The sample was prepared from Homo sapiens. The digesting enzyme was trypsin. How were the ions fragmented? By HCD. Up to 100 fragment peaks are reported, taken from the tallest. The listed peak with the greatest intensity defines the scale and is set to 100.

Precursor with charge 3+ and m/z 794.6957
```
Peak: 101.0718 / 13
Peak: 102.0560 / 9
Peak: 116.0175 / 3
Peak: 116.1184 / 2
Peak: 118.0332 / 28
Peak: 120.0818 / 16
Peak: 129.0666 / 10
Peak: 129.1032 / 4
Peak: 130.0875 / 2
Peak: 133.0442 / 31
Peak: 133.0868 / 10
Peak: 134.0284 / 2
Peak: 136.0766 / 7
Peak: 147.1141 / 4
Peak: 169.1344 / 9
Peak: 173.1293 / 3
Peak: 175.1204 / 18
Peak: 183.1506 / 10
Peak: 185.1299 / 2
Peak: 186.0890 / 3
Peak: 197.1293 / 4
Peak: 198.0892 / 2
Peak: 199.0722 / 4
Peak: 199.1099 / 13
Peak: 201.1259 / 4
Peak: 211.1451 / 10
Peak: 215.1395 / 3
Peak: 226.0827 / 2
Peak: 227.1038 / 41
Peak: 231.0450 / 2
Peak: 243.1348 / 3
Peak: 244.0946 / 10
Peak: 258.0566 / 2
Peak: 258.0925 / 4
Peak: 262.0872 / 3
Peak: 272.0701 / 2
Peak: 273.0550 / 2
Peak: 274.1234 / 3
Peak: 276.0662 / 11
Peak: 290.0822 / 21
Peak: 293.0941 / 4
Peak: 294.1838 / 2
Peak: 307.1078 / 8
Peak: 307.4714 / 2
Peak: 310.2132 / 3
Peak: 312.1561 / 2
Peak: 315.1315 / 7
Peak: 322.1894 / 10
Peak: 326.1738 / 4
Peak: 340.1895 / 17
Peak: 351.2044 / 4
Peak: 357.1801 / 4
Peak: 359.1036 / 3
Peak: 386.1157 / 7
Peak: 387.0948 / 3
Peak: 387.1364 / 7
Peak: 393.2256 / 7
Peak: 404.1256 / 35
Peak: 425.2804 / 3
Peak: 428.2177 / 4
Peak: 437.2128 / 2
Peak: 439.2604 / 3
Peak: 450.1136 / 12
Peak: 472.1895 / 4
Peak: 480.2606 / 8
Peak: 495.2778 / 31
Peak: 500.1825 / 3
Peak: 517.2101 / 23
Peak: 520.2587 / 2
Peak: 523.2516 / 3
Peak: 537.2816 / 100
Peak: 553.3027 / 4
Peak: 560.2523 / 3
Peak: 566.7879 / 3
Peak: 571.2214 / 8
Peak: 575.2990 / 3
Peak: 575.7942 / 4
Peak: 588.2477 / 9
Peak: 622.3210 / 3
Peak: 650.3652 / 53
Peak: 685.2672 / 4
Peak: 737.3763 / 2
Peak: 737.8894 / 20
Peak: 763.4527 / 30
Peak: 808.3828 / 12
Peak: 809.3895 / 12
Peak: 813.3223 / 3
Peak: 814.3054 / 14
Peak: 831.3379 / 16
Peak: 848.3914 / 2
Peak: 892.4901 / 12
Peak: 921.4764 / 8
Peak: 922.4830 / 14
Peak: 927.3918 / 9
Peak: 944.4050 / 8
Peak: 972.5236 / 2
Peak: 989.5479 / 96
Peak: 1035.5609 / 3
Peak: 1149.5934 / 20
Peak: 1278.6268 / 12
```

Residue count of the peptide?
Length: 20 residues.

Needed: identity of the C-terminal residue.
R = arginine.

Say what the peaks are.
{"101.07": "immonium Q", "102.06": "immonium E", "120.08": "immonium F", "133.04": "a1", "175.12": "y1", "185.13": "int. IA", "186.09": "int. AN", "199.11": "int. PE-28", "215.14": "int. EL-28", "227.10": "int. PE", "243.13": "int. EL", "244.09": "int. N[Deamidated]Q", "258.06": "b2-18", "258.09": "int. C[Carbamidomethyl]P", "262.09": "int. C[Carbamidomethyl]E-28", "272.07": "int. C[Carbamidomethyl]E-18", "274.12": "int. LC[Carbamidomethyl]", "276.07": "b2", "290.08": "int. C[Carbamidomethyl]E", "315.13": "int. ANE", "322.19": "y2", "340.19": "int. PEL", "357.18": "int. N[Deamidated]QI", "386.12": "b3-18", "387.09": "b3-17", "387.14": "int. EC[Carbamidomethyl]P", "393.23": "y3", "404.13": "b3", "428.22": "int. N[Deamidated]QIA", "450.11": "int. C[Carbamidomethyl]EC[Carbamidomethyl]", "480.26": "y4", "495.28": "y9(2+)", "500.18": "b4-17", "517.21": "b4", "520.26": "y5-17", "537.28": "y5", "560.25": "a5", "571.22": "b5-17", "575.30": "y10(2+)", "588.25": "b5", "650.37": "y6", "685.27": "b6-17", "763.45": "y7", "813.32": "b7-18", "814.31": "b7-17", "831.34": "b7", "892.49": "y8", "927.39": "b8-17", "972.52": "y9-17", "989.55": "y9", "1149.59": "y10", "1278.63": "y11"}

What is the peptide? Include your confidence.
C[Carbamidomethyl]N[Deamidated]QIANELC[Carbamidomethyl]EC[Carbamidomethyl]PELLGSAFR
P(correct): 0.95

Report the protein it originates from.
Glutamate--cysteine ligase catalytic subunit (GCLC, P48506), residues 605 to 624.

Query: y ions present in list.
y1, y2, y3, y4, y5, y6, y7, y8, y9, y10 and y11.

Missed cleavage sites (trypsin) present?
Missed sites: 0.

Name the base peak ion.
Ion y5 is the peak at m/z 537.2816: the last 5 residues (GSAFR), charge 1+.